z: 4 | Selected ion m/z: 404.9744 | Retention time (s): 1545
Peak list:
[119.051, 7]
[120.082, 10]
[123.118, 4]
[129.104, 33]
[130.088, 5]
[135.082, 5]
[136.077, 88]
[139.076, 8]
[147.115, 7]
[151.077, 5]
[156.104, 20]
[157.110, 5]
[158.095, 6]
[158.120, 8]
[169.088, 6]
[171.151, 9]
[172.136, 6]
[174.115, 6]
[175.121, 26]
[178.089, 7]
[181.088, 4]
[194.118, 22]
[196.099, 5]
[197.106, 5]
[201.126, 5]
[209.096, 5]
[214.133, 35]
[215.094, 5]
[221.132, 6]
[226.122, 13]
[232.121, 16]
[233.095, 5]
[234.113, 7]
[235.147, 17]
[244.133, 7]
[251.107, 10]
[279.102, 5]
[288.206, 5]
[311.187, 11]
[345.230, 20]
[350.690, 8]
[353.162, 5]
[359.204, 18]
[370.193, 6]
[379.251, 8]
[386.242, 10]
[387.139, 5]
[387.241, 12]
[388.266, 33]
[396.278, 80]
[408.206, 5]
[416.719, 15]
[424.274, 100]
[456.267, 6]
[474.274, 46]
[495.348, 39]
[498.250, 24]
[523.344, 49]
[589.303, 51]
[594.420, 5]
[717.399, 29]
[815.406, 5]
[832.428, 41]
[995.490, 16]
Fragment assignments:
- 175.121: y1
- 288.206: y2
- 345.230: y3
- 474.274: y4
- 589.303: y5
- 717.399: y6
- 359.204: y6++
- 832.428: y7
- 416.719: y7++
- 995.490: y8
- 498.250: y8++
- 214.133: b2
- 311.187: b3
- 424.274: b4
- 523.344: b5
- 157.110: y1-H2O
- 158.095: y1-NH3
- 456.267: y4-H2O
- 350.690: y6-NH3++
- 815.406: y7-NH3
- 408.206: y7-NH3++
- 197.106: b2-NH3
- 396.278: a4
- 495.348: a5
- 244.133: internal-DK
- 251.107: internal-YD-CO
- 279.102: internal-YD
- 136.077: imm Y
Top candidate: RGPLVVYDKDEGLR 0.99
Modified residues: none | Chemical formula: C71H117N21O22 | Theoretical neutral mass: 1615.8682 Da | Mass error: +0.2 ppm | Explained intensity: 69% | Backbone bonds with an ion: 12 of 13 | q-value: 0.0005 | Stretches of unproven order: R1-G2

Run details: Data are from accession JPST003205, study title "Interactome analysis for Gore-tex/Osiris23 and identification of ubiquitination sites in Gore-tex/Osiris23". Origin (species): Drosophila melanogaster. Recorded for this sample: strain: Schneider 2 (S2) cells; material: cultured cells; medium: Sf-900II serum-free medium. Digestion enzyme: trypsin.